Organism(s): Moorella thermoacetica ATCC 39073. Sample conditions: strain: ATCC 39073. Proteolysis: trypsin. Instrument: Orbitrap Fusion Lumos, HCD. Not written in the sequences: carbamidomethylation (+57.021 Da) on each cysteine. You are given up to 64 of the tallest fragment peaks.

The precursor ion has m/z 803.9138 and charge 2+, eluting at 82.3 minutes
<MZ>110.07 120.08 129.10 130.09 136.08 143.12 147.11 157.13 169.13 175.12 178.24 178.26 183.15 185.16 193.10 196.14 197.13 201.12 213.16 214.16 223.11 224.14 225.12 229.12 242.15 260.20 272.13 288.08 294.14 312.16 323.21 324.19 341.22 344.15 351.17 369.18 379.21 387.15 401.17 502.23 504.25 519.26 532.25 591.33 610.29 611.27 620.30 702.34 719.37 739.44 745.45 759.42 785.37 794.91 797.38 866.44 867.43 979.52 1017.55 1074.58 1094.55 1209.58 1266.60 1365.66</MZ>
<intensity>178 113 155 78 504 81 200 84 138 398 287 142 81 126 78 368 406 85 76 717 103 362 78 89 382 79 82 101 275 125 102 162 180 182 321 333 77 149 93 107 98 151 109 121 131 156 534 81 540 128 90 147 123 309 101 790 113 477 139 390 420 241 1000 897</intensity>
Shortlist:
1. QLVGDDLFVTNTER, 90%
Mods: none
Molecular formula: C69H111N19O25
Precursor mass error: +8.2 ppm
Matched intensity: 62%
Bonds covered: 10 of 13
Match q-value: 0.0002
Precursor neutral mass: 1605.813 Da
Cleavage: one end was not made by the enzyme
Identified fragments:
1266.60	y11
1365.66	y12
866.44	y7
214.16	a2
719.37	y6
620.30	y5
979.52	y8
1094.55	y9
175.12	y1
242.15	b2
224.14	b2-18
794.91	precursor-18^2
1209.58	y10
344.15	int DDL
341.22	b3
324.19	b3-17
611.27	b6-17
519.26	y4
387.15	int VGDD
610.29	b6-18
185.16	int LV-28
120.08	F immonium
502.23	y4-17
323.21	b3-18
288.08	int GDD
401.17	int GDDL
229.12	int DL
201.12	int VT
272.13	int VGD
702.34	y6-17
225.12	b2-17
213.16	int LV